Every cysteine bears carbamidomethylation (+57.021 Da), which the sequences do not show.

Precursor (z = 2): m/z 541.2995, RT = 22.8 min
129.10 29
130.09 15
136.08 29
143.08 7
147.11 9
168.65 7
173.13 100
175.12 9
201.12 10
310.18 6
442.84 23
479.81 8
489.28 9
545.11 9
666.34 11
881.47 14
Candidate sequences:
- SISKENIYK, confident, 99%
Elemental formula: C48H80N12O16
Share of listed intensity explained: 66%
Assigned peaks: 130.09: y1-NH3+, 136.08: imm Y, 147.11: y1+, 173.13: a2+, 201.12: b2+, 310.18: y2+, 666.34: y5+, 881.47: y7+

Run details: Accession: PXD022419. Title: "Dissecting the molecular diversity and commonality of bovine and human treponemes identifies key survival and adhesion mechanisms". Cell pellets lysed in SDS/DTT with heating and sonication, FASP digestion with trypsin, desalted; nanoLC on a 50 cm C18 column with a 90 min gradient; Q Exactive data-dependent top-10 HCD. The sample: material: cell pellet. Digestion of the proteins employed trypsin. Tandem mass spectra were obtained on Q Exactive.